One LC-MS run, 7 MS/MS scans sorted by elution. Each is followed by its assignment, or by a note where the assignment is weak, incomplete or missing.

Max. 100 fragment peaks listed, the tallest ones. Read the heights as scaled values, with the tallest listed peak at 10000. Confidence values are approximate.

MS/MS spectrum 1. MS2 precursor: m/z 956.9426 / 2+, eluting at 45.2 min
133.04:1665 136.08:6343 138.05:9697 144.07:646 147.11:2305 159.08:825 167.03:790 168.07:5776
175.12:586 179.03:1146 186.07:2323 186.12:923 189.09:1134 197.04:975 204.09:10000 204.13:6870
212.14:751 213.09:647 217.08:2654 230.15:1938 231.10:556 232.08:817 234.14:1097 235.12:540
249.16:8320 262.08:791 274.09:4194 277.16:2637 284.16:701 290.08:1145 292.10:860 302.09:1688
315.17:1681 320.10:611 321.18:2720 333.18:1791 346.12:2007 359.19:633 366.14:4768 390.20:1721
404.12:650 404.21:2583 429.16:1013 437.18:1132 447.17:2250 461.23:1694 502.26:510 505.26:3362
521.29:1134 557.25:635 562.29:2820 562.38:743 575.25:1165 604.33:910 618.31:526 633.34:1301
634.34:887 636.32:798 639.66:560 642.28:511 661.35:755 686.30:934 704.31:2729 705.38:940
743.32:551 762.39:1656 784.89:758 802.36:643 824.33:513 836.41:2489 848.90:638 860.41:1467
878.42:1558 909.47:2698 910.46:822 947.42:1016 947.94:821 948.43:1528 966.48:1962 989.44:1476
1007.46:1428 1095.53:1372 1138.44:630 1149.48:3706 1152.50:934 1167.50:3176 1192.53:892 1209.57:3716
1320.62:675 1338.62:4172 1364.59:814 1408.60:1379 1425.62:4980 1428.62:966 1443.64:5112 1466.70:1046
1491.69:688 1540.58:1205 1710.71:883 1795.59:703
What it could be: {"SEETKENE[Carbamidomethyl]GFTVTAEGK": "55%"}
Measured neutral mass: 1911.871 Da
Assigned peaks:
| m/z | ion |
|---|---|
| 147.11 | y1 |
| 186.12 | y2-18 |
| 189.09 | a2 |
| 204.13 | y2 |
| 217.08 | b2 |
| 315.17 | y3-18 |
| 333.18 | y3 |
| 346.12 | b3 |
| 404.21 | y4 |
| 429.16 | b4-18 |
| 447.17 | b4 |
| 505.26 | y5 |
| 557.25 | b5-18 |
| 604.33 | y6 |
| 686.30 | b6-18 |
| 704.31 | b6 |
| 705.38 | y7 |
| 848.90 | y15^2+ |
| 909.47 | y9 |
| 947.94 | precursor-18^2+ |
| 948.43 | precursor-17^2+ |
| 1095.53 | y10 |
| 1209.57 | y11 |
| 1338.62 | y12 |
| 1466.70 | y13 |

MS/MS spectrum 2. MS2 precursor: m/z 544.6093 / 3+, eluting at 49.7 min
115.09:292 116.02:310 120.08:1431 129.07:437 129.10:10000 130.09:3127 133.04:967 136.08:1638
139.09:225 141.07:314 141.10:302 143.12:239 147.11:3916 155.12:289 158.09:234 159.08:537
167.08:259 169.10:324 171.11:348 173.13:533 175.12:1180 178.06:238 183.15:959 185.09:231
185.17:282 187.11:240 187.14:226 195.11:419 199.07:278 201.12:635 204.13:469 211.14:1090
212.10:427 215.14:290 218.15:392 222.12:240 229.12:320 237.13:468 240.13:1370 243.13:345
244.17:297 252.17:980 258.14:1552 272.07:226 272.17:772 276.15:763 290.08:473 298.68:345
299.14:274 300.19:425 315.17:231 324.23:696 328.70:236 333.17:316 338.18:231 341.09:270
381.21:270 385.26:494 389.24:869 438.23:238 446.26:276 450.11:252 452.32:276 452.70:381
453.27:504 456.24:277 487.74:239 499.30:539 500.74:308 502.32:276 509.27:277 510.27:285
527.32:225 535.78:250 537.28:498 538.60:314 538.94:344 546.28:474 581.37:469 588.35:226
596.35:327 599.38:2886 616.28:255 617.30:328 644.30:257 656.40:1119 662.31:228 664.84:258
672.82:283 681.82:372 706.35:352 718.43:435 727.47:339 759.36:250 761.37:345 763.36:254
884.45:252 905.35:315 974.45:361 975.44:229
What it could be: {"KELEQMC[Carbamidomethyl]NPIIT[Formyl]K": "90%"}
PTMs: carbamidomethylation on C7 and formylation on T12
Error: +0.1 ppm
Matched intensity: 46%
From protein: Heat shock 70 kDa protein 1-like (HSPA1L, P34931)
Protein positions: 599-611
Measured neutral mass: 1630.806 Da
Assigned peaks:
| m/z | ion |
|---|---|
| 129.10 | y1-18 |
| 130.09 | y1-17 |
| 133.04 | immonium C(cam) |
| 147.11 | y1 |
| 240.13 | b2-18 |
| 258.14 | b2 |
| 276.15 | y2 |
| 300.19 | y5^2+ |
| 324.23 | int. PII |
| 389.24 | y3 |
| 453.27 | int. PIIT[Formyl] |
| 502.32 | y4 |
| 538.60 | precursor-18^3+ |
| 538.94 | precursor-17^3+ |
| 581.37 | y5-18 |
| 599.38 | y5 |

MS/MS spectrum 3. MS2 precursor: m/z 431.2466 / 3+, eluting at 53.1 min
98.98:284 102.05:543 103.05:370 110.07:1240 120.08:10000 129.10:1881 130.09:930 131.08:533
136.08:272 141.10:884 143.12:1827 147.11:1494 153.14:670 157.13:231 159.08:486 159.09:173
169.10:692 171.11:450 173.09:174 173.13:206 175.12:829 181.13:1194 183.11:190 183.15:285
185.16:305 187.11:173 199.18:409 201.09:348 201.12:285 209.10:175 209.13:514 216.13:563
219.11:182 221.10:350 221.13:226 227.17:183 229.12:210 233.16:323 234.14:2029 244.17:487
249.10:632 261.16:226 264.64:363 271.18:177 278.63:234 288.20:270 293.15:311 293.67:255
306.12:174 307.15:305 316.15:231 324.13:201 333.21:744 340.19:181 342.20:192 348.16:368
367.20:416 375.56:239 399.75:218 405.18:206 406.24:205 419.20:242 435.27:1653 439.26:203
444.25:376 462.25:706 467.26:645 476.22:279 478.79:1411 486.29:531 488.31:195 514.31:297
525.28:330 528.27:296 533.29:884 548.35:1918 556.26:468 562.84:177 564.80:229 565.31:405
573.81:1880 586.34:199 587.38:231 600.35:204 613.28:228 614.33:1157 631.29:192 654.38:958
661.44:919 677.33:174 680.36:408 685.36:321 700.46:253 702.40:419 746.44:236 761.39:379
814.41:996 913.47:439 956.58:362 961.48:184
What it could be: {"EH[Carbamidomethyl]VAHLLFLR": "45%", "E[Carbamidomethyl]HVAHLLFLR": "20%", "[Carbamidomethyl]-EHVAHLLFLR": "10%"}
Localization is not certain.
Measured neutral mass: 1290.718 Da
Assigned peaks, assuming the first:
| m/z | ion |
|---|---|
| 102.05 | a1 |
| 110.07 | immonium H |
| 120.08 | immonium F |
| 175.12 | y1 |
| 271.18 | y2-17 |
| 288.20 | y2 |
| 306.12 | b2-18 |
| 307.15 | b5-18^2+ |
| 316.15 | b5^2+ |
| 324.13 | b2 |
| 399.75 | y6^2+ |
| 405.18 | b3-18 |
| 435.27 | y3 |
| 476.22 | b4-18 |
| 548.35 | y4 |
| 613.28 | b5-18 |
| 631.29 | b5 |
| 661.44 | y5 |

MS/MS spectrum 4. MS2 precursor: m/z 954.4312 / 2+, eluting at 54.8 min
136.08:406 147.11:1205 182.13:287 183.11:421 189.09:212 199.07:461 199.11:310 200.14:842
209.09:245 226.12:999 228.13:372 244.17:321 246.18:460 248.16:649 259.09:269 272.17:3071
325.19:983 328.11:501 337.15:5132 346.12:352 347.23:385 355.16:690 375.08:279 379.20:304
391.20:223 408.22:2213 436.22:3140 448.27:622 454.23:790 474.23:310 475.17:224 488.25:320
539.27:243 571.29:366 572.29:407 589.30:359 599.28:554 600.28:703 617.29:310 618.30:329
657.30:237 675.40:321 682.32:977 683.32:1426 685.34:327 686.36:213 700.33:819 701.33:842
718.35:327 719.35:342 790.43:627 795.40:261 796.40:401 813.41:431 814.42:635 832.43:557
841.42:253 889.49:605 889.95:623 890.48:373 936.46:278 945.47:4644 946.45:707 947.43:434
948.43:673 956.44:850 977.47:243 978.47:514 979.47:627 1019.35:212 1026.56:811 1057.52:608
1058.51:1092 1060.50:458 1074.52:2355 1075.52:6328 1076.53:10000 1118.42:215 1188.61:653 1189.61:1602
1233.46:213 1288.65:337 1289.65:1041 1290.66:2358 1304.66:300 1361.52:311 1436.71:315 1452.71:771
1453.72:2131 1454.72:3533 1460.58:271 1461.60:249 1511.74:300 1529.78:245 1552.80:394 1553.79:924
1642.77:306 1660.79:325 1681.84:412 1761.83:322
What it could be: not identified
Measured neutral mass: 1906.848 Da

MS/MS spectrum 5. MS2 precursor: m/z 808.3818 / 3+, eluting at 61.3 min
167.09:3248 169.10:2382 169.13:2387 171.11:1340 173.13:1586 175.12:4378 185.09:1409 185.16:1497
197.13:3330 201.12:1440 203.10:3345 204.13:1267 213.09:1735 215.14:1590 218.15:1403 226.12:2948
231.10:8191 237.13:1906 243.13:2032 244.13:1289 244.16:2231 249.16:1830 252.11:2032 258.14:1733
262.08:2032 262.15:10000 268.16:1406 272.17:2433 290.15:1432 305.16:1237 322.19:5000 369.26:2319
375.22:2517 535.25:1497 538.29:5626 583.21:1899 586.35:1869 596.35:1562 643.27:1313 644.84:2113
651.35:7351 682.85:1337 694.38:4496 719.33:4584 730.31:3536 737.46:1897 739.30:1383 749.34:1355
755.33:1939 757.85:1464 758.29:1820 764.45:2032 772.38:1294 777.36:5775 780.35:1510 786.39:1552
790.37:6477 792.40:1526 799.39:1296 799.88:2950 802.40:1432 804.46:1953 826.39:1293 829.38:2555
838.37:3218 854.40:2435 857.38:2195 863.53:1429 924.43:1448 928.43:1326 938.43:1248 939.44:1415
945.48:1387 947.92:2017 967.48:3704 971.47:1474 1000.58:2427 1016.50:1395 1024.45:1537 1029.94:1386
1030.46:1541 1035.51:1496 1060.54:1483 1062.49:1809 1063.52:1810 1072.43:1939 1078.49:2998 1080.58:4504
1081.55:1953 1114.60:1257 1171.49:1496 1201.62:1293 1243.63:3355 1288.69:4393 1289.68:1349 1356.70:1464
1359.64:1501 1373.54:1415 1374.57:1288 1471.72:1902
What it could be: {"VPAPPS[Formyl]PQPATYTC[Carbamidomethyl]VVSHEDSR": "25%", "VPAPPSPQPATYT[Formyl]C[Carbamidomethyl]VVSHEDSR": "10%", "VPAPPSPQPAT[Formyl]YTC[Carbamidomethyl]VVSHEDSR": "5%"}
Localization is not certain.
Measured neutral mass: 2422.124 Da
Assigned peaks, assuming the first:
| m/z | ion |
|---|---|
| 169.13 | a2 |
| 175.12 | y1 |
| 197.13 | b2 |
| 262.15 | y2 |
| 268.16 | b3 |
| 643.27 | y5 |
| 719.33 | y19^3+ |
| 730.31 | y6 |
| 802.40 | b8 |
| 829.38 | y7 |
| 928.43 | y8 |
| 1029.94 | y18^2+ |
| 1078.49 | y19^2+ |
| 1171.49 | y10-18 |

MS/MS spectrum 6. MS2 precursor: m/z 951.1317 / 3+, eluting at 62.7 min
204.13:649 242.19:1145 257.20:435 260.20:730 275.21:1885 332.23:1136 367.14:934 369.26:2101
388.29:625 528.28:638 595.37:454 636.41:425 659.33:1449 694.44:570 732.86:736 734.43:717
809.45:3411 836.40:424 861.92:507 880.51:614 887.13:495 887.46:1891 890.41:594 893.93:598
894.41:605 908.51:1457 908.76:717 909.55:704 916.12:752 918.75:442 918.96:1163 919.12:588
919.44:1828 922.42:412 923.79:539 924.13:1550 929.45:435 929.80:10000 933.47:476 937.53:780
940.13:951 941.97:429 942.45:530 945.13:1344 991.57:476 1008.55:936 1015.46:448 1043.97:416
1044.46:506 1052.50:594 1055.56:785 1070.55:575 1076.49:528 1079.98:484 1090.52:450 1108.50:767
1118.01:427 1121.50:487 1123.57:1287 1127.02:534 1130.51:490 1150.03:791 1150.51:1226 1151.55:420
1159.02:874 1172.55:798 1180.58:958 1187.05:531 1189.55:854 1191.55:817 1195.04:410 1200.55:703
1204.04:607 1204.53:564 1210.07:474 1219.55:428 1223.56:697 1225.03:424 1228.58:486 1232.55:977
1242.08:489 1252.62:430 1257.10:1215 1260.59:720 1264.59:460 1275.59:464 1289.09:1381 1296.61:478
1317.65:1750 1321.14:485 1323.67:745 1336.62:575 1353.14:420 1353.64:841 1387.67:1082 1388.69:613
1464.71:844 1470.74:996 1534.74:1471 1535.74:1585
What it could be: {"LVRPEVDVM[Oxidation]C[Carbamidomethyl]TAFHD[Carbamidomethyl]NEETFLKK": "40%", "LVRPEVDVM[Oxidation]C[Carbamidomethyl]TAFH[Carbamidomethyl]DNEETFLKK": "25%"}
Localization is not certain.
Measured neutral mass: 2850.373 Da
Assigned peaks, assuming the first:
| m/z | ion |
|---|---|
| 257.20 | y2-18 |
| 275.21 | y2 |
| 369.26 | b3 |
| 388.29 | y3 |
| 528.28 | b9^2+ |
| 636.41 | y5 |
| 659.33 | y10^2+ |
| 732.86 | y11^2+ |
| 809.45 | b7 |
| 836.40 | b14^2+ |
| 890.41 | y14-17^2+ |
| 908.51 | b8 |
| 922.42 | b15^2+ |
| 929.80 | precursor-64^3+ |
| 945.13 | precursor-18^3+ |
| 1008.55 | y8 |
| 1043.97 | b17^2+ |
| 1055.56 | b9 |
| 1108.50 | b18^2+ |
| 1150.03 | b19-18^2+ |
| 1150.51 | b19-17^2+ |
| 1159.02 | b19^2+ |
| 1180.58 | y9 |
| 1210.07 | y20-64^2+ |
| 1223.56 | b20-18^2+ |
| 1232.55 | b20^2+ |
| 1242.08 | y20^2+ |
| 1289.09 | b21^2+ |
| 1317.65 | y10 |
| 1323.67 | b12-64 |
| 1353.14 | b22^2+ |
| 1353.64 | b22^2+ 13C |
| 1387.67 | b12 |
| 1464.71 | y11 |
| 1470.74 | b13-64 |
| 1534.74 | b13 |
| 1535.74 | y12 |

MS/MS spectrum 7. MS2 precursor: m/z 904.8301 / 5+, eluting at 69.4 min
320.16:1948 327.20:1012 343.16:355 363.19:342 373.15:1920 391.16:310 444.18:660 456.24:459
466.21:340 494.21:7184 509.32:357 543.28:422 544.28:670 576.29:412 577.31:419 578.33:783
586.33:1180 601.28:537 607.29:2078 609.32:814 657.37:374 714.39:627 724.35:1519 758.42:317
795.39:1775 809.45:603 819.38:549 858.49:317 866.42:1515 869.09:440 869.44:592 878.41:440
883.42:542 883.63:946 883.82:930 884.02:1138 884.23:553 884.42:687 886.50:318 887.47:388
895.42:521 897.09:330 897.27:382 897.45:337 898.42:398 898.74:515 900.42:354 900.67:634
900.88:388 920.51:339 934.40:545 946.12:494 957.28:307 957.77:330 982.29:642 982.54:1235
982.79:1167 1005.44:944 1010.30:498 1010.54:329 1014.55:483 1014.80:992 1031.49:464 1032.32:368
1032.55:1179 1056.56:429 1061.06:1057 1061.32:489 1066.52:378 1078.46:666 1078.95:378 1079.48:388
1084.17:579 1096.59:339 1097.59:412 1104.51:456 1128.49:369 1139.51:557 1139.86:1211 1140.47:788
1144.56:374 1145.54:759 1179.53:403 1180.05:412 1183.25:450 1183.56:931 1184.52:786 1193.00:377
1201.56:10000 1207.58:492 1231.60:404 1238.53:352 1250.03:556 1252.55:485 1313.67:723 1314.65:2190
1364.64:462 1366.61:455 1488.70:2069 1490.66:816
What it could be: {"LKEC[Carbamidomethyl]C[Carbamidomethyl]EKPLLEKSHC[Carbamidomethyl]IAEVENDEM[Oxidation]PADLPSLAADFVESK as its M+2 isotope": "45%", "LKEC[Carbamidomethyl]C[Carbamidomethyl]EKPLLEKSHC[Carbamidomethyl]IAEVEN[Deamidated]DEM[Oxidation]PADLPSLAADFVESK as its M+1 isotope": "5%"}
Deamidation and a 13C precursor both add about 1 Da.
Measured neutral mass: 4519.114 Da (M+2 peak)
Assigned peaks, assuming the first:
| m/z | ion |
|---|---|
| 363.19 | y3 |
| 609.32 | y5 |
| 724.35 | y6 |
| 795.39 | y7 |
| 866.42 | y8 |

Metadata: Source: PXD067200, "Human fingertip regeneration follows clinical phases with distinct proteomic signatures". Species of origin: Homo sapiens. Conditions of this sample: material: wound fluid; clinical group: fingertip amputation wound; treatment: silicone finger cap. The protease here was trypsin. The spectra were recorded on Q Exactive HF.